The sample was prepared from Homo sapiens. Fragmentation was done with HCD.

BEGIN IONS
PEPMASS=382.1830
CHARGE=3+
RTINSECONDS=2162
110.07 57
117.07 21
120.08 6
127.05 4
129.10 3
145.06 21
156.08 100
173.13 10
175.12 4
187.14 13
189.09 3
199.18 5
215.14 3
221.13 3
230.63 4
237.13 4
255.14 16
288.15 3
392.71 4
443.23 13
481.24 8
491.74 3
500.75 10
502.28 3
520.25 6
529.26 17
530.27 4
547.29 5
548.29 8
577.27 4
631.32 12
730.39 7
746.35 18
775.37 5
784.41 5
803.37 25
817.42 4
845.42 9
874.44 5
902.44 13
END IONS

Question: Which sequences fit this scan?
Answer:
1. SGN[Deamidated]TFRPEVH (prob. 99%)

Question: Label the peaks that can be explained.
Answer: y1 156.08, y2 255.14, y4 481.24, y6 784.41, y6^2 392.71, y7^2 443.23, y8^2 500.75, y9^2 529.26, b2 145.06, y2-18 237.13, y8-18^2 491.74, y9-18^2 520.25, b2-18 127.05, a2 117.07, internal-TFRP 502.28, internal-FRPE 530.27, immonium H 110.07, immonium F 120.08

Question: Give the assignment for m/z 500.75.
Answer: The peak at m/z 500.75 comes from y8^2, that is, the last 8 residues (NTFRPEVH), charge 2+.